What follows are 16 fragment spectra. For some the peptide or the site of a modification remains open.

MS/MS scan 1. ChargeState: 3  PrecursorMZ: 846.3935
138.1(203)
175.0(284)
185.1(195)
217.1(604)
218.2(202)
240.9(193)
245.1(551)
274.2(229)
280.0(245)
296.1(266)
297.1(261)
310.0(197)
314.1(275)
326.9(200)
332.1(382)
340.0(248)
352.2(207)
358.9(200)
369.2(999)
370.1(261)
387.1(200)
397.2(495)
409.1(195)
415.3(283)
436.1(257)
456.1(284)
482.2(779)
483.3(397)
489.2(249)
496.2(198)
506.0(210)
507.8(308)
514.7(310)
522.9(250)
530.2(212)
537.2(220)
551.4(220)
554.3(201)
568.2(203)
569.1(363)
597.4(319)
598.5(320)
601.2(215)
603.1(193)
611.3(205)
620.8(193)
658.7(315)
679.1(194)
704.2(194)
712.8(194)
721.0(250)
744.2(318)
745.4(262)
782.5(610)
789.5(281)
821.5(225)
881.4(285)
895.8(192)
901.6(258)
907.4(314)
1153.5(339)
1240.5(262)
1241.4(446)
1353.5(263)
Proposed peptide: ESPFSTSAS[+79.9663]PLLSGSQHFDIPPR
ID confidence: good, 85%
Competing matches: ESPFSTS[+79.9663]ASPLLSGSQHFDIPPR [speculative, 10%]
The fragments leave the site open.
PTMs: phosphorylation on S9
Matched intensity: 37%
From protein: Exportin-1 (Xpo1, Q6P5F9)
Order not fixed by the main ion series: E1-S2, F4-S7, A8-S9, P10-L11, G14-Q16
Peaks accounted for, taking the likeliest candidate: 369.2 y3+ | 482.2 y4+ | 782.5 y14++ | 217.1 b2+ | 1153.5 y10+ | 597.4 y5+ | 744.2 y6+ | 881.4 y7+ | 175.0 y1+ | 314.1 b3+ | 296.1 b3-H2O+ | 1353.5 y12+ | 1240.5 y11+ | 370.1 y3+ isotope | 901.6 y16++ | 530.2 b5-H2O+ | 352.2 y3-NH3+ | 185.1 y3++ | 620.8 y11++

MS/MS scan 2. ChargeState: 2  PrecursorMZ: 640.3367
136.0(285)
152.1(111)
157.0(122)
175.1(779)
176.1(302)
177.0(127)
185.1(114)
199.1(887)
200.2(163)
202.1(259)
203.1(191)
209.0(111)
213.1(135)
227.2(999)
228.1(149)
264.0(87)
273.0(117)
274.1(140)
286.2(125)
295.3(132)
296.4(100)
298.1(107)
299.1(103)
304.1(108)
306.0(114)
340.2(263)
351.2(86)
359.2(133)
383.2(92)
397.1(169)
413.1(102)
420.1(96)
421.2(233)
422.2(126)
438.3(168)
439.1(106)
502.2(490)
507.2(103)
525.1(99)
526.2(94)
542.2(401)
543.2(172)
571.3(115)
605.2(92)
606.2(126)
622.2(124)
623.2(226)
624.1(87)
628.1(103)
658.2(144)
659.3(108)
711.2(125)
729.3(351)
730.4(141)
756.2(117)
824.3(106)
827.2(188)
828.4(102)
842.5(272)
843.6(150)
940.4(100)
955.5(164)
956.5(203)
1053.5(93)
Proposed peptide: LLLLASS[+79.9663]PTER
ID confidence: good, 90%
Competing matches: LLLLAS[+79.9663]SPTER [speculative, 10%]
The fragments leave the site open.
PTMs: phosphorylation on S7
Matched intensity: 44%
From protein: Rho GTPase-activating protein 29 (Arhgap29, Q8CGF1)
Order not fixed by the main ion series: S6-S7, P8-T9
Peaks accounted for, taking the likeliest candidate: 227.2 b2+ | 199.1 a2+ | 175.1 y1+ | 502.2 y4+ | 729.3 y7-H3PO4+ | 340.2 b3+ | 827.2 y7+ | 955.5 y9-H3PO4+ | 658.2 y6-H3PO4+ | 730.4 y7-H3PO4+ isotope | 286.2 y5-H3PO4++ or y2-H2O+ | 157.0 y1-H2O+ | 756.2 y6+ | 571.3 y5-H3PO4+ | 304.1 y2+ | 828.4 y7+ isotope | 940.4 y8+ | 1053.5 y9+

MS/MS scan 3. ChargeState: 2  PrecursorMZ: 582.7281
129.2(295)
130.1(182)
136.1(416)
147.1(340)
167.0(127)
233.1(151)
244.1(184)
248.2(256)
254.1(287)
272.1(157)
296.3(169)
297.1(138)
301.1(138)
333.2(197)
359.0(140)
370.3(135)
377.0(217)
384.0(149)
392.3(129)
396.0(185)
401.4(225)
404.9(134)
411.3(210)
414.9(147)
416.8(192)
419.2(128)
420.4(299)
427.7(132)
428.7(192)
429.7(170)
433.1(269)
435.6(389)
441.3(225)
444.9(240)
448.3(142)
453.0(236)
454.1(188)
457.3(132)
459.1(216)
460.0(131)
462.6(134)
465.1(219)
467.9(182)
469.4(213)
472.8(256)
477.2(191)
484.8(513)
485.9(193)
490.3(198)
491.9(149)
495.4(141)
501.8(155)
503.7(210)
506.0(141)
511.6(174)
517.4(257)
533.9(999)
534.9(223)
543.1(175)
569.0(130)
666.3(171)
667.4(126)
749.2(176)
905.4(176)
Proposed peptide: S[+79.9663]PSM[+15.9949]STTETK
ID confidence: fair, 80%
Competing matches: SPS[+79.9663]M[+15.9949]STTETK [speculative, 10%]; SPSM[+15.9949]S[+79.9663]TTETK [speculative, 5%]
The fragments leave the site open.
From protein: Calpastatin (Cast, P51125)
Peaks accounted for, taking the likeliest candidate: 533.9 p-H3PO4++ | 147.1 y1+ | 129.2 y1-H2O+ | 254.1 b3-H3PO4+ | 248.2 y2+ | 377.0 y3+ | 666.3 y6+ | 167.0 b2-H3PO4+

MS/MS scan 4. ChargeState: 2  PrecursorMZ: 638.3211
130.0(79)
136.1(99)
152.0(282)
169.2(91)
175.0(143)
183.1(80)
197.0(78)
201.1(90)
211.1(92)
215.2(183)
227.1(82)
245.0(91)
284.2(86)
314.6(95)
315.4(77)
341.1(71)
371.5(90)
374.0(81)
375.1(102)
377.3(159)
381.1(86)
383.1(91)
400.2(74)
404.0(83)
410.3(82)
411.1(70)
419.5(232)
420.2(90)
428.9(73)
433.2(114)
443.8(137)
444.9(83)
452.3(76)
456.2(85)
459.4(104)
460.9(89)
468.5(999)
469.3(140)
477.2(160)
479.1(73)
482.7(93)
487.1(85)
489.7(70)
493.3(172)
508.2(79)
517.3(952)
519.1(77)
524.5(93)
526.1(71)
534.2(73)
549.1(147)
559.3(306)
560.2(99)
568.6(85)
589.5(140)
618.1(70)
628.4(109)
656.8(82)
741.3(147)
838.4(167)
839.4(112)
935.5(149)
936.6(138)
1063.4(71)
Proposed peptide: ELPPLS[+79.9663]PSLSR
ID confidence: firm, 99%
PTMs: phosphorylation on S6
Matched intensity: 41%
From protein: Pleckstrin homology-like domain family B member 1 (Phldb1, Q6PDH0)
Order not fixed by the main ion series: E1-L2, P3-S6, P7-S8, L9-S10
Peaks accounted for: 468.5 y9-H3PO4++ or y8++ | 517.3 y9++ | 559.3 y5+ | 215.2 a2+ | 838.4 y8-H3PO4+ | 935.5 y9-H3PO4+ | 741.3 y7-H3PO4+ | 175.0 y1+ | 589.5 p-H3PO4++ | 628.4 y6-H3PO4+ | 375.1 y3+ | 560.2 y5+ isotope | 508.2 y9-H2O++

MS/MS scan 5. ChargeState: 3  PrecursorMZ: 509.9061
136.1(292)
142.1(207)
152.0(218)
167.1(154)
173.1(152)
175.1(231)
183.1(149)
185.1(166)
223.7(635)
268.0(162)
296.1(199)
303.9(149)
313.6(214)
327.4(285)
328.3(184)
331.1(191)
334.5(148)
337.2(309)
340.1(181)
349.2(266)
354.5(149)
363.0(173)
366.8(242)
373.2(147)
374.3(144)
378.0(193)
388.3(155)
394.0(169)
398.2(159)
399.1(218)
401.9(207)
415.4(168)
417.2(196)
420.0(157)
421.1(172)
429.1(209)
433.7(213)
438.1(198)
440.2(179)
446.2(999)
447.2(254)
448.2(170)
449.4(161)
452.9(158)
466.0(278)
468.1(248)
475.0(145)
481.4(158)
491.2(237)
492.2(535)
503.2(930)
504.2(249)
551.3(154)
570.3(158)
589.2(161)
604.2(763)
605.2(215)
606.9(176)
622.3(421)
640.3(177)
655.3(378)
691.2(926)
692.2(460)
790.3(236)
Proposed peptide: ATS[+79.9663]PSTLVSTGPSSR
ID confidence: fair, 75%
Competing matches: ATSPS[+79.9663]TLVSTGPSSR [speculative, 15%]; ATSPST[+79.9663]LVSTGPSSR [speculative, 5%]
The fragments leave the site open.
From protein: Microtubule-associated protein 4 (Map4, P27546)
Peaks accounted for, taking the likeliest candidate: 446.2 y4+ | 503.2 y5+ | 691.2 y7+ | 604.2 y6+ | 223.7 y4++ | 692.2 y7+ isotope | 349.2 y3+ | 447.2 y4+ isotope | 504.2 y5+ isotope | 790.3 y8+ | 175.1 y1+ | 605.2 y6+ isotope | 340.1 b3+ | 640.3 b7-H3PO4+

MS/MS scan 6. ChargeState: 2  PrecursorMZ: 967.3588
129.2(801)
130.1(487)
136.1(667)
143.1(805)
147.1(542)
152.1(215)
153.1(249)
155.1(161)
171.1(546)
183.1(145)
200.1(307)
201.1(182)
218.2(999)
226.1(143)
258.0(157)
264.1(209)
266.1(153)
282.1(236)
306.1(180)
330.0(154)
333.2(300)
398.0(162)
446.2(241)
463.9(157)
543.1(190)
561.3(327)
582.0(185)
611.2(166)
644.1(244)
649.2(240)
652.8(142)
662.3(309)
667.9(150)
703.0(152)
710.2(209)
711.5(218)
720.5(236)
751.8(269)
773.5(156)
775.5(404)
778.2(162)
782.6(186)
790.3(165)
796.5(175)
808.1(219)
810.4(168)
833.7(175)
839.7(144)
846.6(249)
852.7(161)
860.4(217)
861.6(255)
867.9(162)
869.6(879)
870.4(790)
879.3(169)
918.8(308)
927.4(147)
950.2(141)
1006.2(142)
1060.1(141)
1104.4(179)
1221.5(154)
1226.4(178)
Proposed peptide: AVES[+79.9663]T[+79.9663]DEDHQTDLDAK
ID confidence: firm, 98%
PTMs: phosphorylation on S4 and phosphorylation on T5
Matched intensity: 36%
From protein: HIRA-interacting protein 3 (Hirip3, Q8BLH7)
Order not fixed by the main ion series: A1-V2, E3-D8
Peaks accounted for: 218.2 y2+ | 143.1 a2+ | 129.2 y1-H2O+ | 171.1 b2+ | 147.1 y1+ | 561.3 y5+ | 662.3 y6+ | 918.8 p-H3PO4++ | 200.1 y2-H2O+ | 333.2 y3+ | 153.1 b2-H2O+ | 446.2 y4+ | 282.1 b3-H2O+ | 790.3 y7+ | 927.4 y8+

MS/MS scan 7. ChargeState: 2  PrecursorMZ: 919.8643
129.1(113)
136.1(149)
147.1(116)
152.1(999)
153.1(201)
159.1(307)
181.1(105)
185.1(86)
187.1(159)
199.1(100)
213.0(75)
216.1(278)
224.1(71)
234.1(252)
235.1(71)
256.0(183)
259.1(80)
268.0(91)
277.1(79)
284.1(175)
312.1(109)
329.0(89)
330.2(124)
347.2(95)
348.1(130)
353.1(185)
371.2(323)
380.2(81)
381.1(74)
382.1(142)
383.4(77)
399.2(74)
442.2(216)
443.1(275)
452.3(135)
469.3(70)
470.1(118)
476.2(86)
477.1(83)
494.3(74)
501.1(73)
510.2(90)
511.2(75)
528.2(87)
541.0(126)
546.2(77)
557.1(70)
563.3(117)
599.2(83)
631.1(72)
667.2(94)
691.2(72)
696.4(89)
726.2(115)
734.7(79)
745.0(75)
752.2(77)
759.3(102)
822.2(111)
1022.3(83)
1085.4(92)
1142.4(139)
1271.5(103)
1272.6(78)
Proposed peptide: SVS[+79.9663]DVEGDEDYSEISK
ID confidence: good, 90%
Competing matches: S[+79.9663]VSDVEGDEDYSEISK [speculative, 5%]
The fragments leave the site open.
PTMs: phosphorylation on S3
Matched intensity: 37%
From protein: Vascular endothelial growth factor receptor 1 (Flt1, P35969)
Order not fixed by the main ion series: S1-V2, S3-V5, D8-Y11
Peaks accounted for, taking the likeliest candidate: 371.2 b4-H3PO4+ | 159.1 a2+ | 216.1 y2-H2O+ | 234.1 y2+ | 256.0 b3-H3PO4+ | 187.1 b2+ | 136.1 imm(Y) | 1142.4 y10+ | 330.2 y3-NH3+ | 470.1 b5-H3PO4+ | 563.3 y5+ | 147.1 y1+ | 726.2 a7+ or y6+ | 129.1 y1-H2O+ | 1271.5 y11+ | 347.2 y3+ | 1085.4 y9+ | 476.2 y4+ | 599.2 b6-H3PO4+ | 1272.6 y11+ isotope | 546.2 y5-NH3+

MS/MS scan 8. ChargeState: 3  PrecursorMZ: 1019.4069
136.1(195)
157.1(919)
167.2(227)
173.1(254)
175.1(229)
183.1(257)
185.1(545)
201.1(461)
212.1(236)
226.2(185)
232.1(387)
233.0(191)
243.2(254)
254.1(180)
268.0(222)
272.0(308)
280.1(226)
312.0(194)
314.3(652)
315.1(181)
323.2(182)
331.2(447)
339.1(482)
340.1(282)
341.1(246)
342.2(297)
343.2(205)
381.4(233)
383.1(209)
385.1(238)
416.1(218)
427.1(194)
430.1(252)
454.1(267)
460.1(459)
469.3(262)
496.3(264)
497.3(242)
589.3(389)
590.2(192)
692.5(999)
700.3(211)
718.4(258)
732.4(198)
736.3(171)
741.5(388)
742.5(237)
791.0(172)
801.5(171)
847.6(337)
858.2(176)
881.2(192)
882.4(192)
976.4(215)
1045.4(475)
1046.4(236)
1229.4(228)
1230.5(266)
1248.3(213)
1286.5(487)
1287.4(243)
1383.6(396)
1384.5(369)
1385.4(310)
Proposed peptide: ALEAAS[+79.9663]LSQQTPSLPGS[+79.9663]DS[+79.9663]EEEEEVGR
ID confidence: speculative, 25%
Competing matches: ALEAASLSQQTPS[+79.9663]LPGS[+79.9663]DS[+79.9663]EEEEEVGR [speculative, 10%]; ALEAAS[+79.9663]LSQQT[+79.9663]PSLPGSDS[+79.9663]EEEEEVGR [speculative, 10%]; ALEAASLSQQT[+79.9663]PSLPGS[+79.9663]DS[+79.9663]EEEEEVGR [speculative, 10%]; none of these [tentative, 45%]
The fragments leave the site open.
Peaks accounted for, taking the likeliest candidate: 157.1 a2+ or y1-H2O+ | 314.3 b3+ | 185.1 b2+ | 1045.4 y9-H3PO4+ | 460.1 y4+ | 331.2 y3+ | 589.3 y5+ | 741.5 y13-H3PO4++ | 232.1 y2+ | 847.6 y7+ | 718.4 y6+ | 385.1 b4+ | 1046.4 y9-H3PO4+ isotope | 175.1 y1+ | 167.2 b2-H2O+ | 976.4 y8+ | 700.3 y6-H2O+ | 590.2 y5+ isotope | 736.3 b7+

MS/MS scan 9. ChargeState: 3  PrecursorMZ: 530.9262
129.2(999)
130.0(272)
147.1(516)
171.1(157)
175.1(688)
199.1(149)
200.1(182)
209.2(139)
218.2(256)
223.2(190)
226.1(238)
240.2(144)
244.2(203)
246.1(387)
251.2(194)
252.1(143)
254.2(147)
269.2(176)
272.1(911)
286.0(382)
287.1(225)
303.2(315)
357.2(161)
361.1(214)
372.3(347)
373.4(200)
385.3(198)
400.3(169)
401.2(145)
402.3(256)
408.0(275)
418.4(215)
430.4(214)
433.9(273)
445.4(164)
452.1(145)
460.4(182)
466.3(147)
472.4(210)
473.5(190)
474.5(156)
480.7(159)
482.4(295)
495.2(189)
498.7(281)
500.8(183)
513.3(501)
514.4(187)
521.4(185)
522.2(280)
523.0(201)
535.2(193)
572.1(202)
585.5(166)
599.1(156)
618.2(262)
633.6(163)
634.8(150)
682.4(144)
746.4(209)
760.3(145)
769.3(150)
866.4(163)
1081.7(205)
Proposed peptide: KPPS[+79.9663]HPPPHYPGAK as its M+1 isotope
ID confidence: good, 95%
PTMs: phosphorylation on S4
Matched intensity: 26%
From protein: Dysferlin (Dysf, Q9ESD7)
Order not fixed by the main ion series: K1-P2, P3-H5, P8-H9, P11-G12
Peaks accounted for: 129.2 y1-H2O+ | 147.1 y1+ | 372.3 y4+ | 482.4 y9++ | 433.9 y8++ | 218.2 y2+ | 226.1 b2+ | 385.3 y7++ | 535.2 y5+ | 200.1 y2-H2O+ | 585.5 y11-H3PO4++ | 866.4 y8+ | 769.3 y7+ | 209.2 b2-NH3+

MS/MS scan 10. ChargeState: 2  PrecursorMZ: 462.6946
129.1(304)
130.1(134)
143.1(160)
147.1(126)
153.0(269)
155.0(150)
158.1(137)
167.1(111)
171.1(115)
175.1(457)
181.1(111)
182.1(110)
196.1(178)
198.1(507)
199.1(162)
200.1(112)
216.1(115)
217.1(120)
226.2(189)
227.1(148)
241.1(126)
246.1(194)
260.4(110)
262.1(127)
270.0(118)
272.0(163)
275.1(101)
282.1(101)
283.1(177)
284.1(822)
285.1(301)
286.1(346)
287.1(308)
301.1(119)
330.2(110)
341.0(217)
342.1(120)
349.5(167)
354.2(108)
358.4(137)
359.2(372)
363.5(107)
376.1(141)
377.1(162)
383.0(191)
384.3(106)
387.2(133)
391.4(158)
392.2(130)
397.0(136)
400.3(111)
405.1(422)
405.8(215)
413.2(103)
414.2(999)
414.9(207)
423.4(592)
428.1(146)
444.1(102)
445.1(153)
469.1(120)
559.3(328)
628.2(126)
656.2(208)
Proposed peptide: TPS[+79.9663]PGTER
ID confidence: fair, 70%
Competing matches: ES[+79.9663]PGDLAR [speculative, 5%]; none of these [speculative, 25%]
More than one sequence is compatible with the scan.
Peaks accounted for, taking the likeliest candidate: 414.2 p-H3PO4++ | 175.1 y1+ | 405.1 y3+ | 559.3 y5+ | 445.1 b4-H2O+ or y4-NH3+ | 628.2 y6-H3PO4+ | 171.1 a2+ | 181.1 b2-H2O+

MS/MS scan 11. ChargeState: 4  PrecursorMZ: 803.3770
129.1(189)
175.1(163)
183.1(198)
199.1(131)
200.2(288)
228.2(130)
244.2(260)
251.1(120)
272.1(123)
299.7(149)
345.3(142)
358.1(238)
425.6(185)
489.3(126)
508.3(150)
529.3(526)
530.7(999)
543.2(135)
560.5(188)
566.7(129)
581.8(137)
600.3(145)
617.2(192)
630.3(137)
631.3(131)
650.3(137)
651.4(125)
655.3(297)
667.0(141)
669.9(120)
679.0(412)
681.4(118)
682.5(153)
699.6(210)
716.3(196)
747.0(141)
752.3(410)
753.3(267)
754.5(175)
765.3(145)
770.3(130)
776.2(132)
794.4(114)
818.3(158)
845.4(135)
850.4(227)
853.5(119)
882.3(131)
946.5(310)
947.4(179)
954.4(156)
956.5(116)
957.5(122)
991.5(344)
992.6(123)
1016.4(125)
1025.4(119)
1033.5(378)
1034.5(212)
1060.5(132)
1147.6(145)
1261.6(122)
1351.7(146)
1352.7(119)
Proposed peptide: no reliable match

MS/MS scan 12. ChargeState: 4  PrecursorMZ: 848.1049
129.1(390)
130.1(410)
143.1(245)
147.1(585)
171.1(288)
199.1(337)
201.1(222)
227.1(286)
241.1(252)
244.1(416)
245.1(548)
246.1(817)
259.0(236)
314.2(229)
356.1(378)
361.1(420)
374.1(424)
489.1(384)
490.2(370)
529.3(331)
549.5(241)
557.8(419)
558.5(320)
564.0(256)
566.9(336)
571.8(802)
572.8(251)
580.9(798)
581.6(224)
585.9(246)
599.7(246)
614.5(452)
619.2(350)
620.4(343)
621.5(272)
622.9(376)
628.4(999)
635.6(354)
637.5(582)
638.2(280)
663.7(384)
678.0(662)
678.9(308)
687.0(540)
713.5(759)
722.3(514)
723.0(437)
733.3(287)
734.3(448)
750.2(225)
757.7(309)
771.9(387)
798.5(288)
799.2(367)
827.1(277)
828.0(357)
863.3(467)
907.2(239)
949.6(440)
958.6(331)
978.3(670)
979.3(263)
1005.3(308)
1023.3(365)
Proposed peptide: CGSGPVHISGQHLVAVEEDAES[+79.9663]EDEDEEDVK
ID confidence: good, 90%
Competing matches: CGSGPVHIS[+79.9663]GQHLVAVEEDAESEDEDEEDVK [speculative, 5%]
The fragments leave the site open.
PTMs: phosphorylation on S22
Matched intensity: 31%
From protein: Nucleophosmin (Npm1, Q61937)
Order not fixed by the main ion series: C1-H7, I8-Q11, L13-V14, E17-D19, A20-E23
Peaks accounted for, taking the likeliest candidate: 246.1 y2+ | 580.9 b12++ | 978.3 y8+ | 147.1 y1+ | 687.0 b14++ | 722.3 b15++ | 863.3 y7+ | 734.3 y6+ | 361.1 y3+ | 771.9 b16++ | 490.2 y4+ | 1023.3 b11+ | 619.2 y5+ | 958.6 b19++ | 733.3 b8-H2O+ | 638.2 b7+ | 979.3 y8+ isotope

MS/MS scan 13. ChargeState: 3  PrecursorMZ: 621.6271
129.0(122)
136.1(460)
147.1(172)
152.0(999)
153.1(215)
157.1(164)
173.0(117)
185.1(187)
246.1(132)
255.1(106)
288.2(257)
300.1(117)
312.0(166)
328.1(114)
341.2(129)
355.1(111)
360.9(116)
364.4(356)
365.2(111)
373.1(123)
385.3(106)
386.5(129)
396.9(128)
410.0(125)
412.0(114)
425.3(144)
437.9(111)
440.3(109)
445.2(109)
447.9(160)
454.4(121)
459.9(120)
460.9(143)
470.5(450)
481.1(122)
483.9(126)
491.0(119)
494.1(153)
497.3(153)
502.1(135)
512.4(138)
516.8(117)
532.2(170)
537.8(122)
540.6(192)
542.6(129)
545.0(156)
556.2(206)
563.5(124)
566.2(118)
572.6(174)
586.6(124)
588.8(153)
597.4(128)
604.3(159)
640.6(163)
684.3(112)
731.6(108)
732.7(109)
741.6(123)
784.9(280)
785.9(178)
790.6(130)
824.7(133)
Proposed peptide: VPSDSSLGT[+79.9663]PDGRPELR
ID confidence: fair, 80%
Competing matches: VPSDSS[+79.9663]LGTPDGRPELR [speculative, 10%]; VPSDS[+79.9663]SLGTPDGRPELR [speculative, 10%]
The fragments leave the site open.
From protein: Cdc42-interacting protein 4 (Trip10, Q8CJ53)
Peaks accounted for, taking the likeliest candidate: 470.5 y8++ | 364.4 y6++ | 288.2 y2+ | 790.6 y14++ | 597.4 b12++

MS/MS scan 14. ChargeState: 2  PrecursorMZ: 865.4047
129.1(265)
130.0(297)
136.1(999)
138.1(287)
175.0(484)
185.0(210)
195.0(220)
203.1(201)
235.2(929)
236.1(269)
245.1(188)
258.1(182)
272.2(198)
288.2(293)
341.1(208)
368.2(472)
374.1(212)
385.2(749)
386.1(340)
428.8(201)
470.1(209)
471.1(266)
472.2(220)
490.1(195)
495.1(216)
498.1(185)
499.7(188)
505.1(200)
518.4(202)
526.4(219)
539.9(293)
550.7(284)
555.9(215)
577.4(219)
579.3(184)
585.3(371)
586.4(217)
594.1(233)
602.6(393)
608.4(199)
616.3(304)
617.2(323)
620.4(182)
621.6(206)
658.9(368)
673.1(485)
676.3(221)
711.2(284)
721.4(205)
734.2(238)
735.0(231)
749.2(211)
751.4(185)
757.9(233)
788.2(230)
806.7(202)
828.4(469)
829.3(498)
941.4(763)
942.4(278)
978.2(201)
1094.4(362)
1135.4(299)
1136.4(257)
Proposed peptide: no confident match

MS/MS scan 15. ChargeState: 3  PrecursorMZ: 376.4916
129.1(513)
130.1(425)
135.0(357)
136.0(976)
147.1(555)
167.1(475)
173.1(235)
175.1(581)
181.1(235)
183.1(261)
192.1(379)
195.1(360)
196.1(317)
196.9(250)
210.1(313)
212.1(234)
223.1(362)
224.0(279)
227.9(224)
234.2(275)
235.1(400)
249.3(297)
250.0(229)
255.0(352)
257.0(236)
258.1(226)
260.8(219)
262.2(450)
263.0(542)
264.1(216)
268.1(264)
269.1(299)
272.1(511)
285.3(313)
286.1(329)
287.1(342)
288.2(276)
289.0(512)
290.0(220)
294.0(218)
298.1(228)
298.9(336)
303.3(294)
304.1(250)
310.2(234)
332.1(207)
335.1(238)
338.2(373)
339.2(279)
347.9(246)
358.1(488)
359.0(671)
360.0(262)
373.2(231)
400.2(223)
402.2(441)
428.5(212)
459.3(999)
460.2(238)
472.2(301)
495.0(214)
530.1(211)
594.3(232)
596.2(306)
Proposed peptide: SS[+79.9663]YNHGLNR
ID confidence: tentative, 60%
Competing matches: S[+79.9663]SYNHGLNR [speculative, 35%]
The fragments leave the site open.
From protein: Myc target protein 1 (Myct1, Q8R411)
Peaks accounted for, taking the likeliest candidate: 459.3 y4+ | 136.0 imm(Y) | 175.1 y1+ | 289.0 y2+ | 402.2 y3+ | 255.0 b2+ | 298.9 y5++ | 286.1 b5-H3PO4++ | 596.2 y5+ | 460.2 y4+ isotope | 335.1 b5++

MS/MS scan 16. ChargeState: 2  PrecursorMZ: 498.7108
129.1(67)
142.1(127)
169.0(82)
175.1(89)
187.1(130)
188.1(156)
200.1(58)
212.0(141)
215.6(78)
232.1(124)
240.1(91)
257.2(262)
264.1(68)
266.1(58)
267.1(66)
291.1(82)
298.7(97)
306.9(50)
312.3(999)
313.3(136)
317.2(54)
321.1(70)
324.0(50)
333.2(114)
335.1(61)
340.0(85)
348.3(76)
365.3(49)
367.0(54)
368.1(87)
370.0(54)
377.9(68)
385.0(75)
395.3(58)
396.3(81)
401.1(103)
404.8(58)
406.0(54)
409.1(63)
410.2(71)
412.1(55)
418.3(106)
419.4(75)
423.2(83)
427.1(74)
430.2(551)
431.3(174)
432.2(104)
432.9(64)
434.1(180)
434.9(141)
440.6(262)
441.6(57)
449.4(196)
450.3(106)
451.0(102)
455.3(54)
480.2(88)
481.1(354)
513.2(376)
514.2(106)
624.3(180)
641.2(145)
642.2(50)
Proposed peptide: EGAQT[+79.9663]PTGR
ID confidence: firm, 99%
PTMs: phosphorylation on T5
Matched intensity: 29%
From protein: Mediator of DNA damage checkpoint protein 1 (Mdc1, Q5PSV9)
Order not fixed by the main ion series: A3-T5
Peaks accounted for: 430.2 y4+ | 513.2 y5-H3PO4+ | 434.1 y8++ | 431.3 y4+ isotope | 641.2 y6-H3PO4+ | 187.1 b2+ | 232.1 y2+ | 333.2 y3+ | 514.2 y5-H3PO4+ isotope | 240.1 b3-H2O+ | 175.1 y1+ | 368.1 b4-H2O+ | 169.0 b2-H2O+ | 412.1 y4-H2O+ | 642.2 y6-H3PO4+ isotope

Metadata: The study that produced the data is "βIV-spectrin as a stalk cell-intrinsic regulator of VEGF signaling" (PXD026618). Taxon: Mus musculus. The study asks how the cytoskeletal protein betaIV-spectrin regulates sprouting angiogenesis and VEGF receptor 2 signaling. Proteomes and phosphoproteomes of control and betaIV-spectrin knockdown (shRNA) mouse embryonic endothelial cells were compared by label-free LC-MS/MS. Analysis was carried out on Orbitrap Fusion Lumos. Fragment m/z values are accurate only to about 0.5.